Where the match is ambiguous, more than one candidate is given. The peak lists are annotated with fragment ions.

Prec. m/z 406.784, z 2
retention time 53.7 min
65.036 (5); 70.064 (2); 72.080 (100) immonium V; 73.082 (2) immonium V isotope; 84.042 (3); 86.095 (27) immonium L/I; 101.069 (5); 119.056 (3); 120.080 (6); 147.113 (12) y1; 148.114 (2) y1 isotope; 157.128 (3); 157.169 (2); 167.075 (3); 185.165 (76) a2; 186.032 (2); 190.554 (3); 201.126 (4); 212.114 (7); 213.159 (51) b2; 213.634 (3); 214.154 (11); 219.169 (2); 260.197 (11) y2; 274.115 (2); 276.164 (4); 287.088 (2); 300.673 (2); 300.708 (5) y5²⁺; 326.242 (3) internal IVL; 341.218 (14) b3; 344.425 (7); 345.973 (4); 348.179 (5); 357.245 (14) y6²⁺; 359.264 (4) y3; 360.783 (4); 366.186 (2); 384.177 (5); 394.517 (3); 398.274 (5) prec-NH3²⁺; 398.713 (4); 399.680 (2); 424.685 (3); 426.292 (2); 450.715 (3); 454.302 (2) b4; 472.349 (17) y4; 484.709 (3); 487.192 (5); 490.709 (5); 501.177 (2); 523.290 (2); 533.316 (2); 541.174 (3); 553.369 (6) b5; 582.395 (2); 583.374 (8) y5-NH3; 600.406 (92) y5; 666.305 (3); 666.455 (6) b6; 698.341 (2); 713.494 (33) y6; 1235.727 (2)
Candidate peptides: {"VLQIVLK": "85%", "VLQLVIK": "10%"}
The I/L forms fit the peaks equally well.
Chemical formula: C39H73N9O9 | Monoisotopic mass: 811.5531 Da | Intensity explained: 77% | Bonds covered: 6 of 6 | Precursor neutral mass: 811.553 Da

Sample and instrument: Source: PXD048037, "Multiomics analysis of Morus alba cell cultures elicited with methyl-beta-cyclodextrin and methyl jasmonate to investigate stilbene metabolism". Taxon: Morus alba. Digestion of the proteins employed trypsin. Acquired on 6550 iFunnel Q-TOF LC/MS with CID.